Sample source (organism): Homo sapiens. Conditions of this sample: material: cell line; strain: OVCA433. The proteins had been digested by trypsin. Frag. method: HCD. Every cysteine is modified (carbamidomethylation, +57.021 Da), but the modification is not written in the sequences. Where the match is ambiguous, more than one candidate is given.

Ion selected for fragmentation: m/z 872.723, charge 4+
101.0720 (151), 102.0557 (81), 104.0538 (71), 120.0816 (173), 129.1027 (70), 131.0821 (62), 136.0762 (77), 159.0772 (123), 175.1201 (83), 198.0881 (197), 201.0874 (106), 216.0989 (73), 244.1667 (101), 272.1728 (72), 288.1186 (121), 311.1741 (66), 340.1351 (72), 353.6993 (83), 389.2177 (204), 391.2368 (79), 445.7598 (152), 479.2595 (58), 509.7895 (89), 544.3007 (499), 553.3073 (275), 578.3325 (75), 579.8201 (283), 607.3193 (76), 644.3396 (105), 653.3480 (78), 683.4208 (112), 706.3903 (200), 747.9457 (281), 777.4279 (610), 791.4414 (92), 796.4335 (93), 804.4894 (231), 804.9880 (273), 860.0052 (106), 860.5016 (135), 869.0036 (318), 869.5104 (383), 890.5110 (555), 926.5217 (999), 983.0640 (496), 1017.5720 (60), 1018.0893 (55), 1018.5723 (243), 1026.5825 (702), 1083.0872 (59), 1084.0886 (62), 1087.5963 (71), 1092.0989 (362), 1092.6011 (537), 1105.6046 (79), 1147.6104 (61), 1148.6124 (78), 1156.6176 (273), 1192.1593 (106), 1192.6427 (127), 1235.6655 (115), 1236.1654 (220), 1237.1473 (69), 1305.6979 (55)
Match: VPGPVQQALQSAEMSLDEIEQVILVGGATRVPR
Match confidence: 50%
Also possible: PVGPVQQALQSAEMSLDEIEQVILVGGATRVPR (confidence 50%)
The order of two neighbouring residues is in doubt.
Peaks accounted for (best match): 175.12 y(1), 272.17 y(2), 683.42 y(13)^2, 747.95 y(14)^2, 804.49 y(15)^2, 869.00 y(16)^2, 926.52 y(17)^2, 983.06 y(18)^2, 1026.58 y(19)^2, 1092.10 y(20)^2, 1156.62 y(21)^2, 1235.67 y(23)^2, 578.33 b(6), 706.39 b(7), 777.43 b(8), 890.51 b(9), 1018.57 b(10), 1105.60 b(11), 1305.70 b(13), 860.01 y(16)-18^2, 860.50 y(16)-17^2, 1017.57 y(19)-18^2, 1083.09 y(20)-18^2, 1147.61 y(21)-18^2, 1087.60 b(11)-18, 131.08 int(SA-28), 159.08 int(SA), 198.09 int(QS-18), 201.09 int(AE), 216.10 int(QS), 288.12 int(SAE), 479.26 int(PGPVQ), 607.32 int(PGPVQQ), 101.07 immonium Q, 102.06 immonium E, 104.05 immonium M, 804.99 y(15)^2+i, 869.51 y(16)^2+i, 1092.60 y(20)^2+i, 1236.17 y(23)^2+i